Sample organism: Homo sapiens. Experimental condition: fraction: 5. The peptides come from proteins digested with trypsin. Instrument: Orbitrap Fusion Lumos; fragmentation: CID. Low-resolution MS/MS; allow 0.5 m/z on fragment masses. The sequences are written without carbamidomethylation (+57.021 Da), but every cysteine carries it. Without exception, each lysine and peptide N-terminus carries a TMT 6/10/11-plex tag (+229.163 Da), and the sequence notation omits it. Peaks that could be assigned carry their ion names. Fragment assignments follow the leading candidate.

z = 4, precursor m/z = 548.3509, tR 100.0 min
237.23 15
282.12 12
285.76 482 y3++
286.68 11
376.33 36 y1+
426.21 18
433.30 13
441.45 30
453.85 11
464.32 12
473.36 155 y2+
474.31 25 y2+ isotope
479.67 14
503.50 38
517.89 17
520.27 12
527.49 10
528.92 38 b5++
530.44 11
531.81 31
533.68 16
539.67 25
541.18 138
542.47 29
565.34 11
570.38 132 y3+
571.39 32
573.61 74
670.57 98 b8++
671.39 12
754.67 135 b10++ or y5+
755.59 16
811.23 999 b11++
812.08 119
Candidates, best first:
- LDLQKPSVPAIPPK	99%
Theoretical neutral mass: 2189.3756 Da
Precursor mass error: -0.5 ppm
Explained intensity: 74%
Bond coverage: 5 of 13
Organism: Homo sapiens
Order not shown by the fragments: L1-K5, P6-V8, P9-I11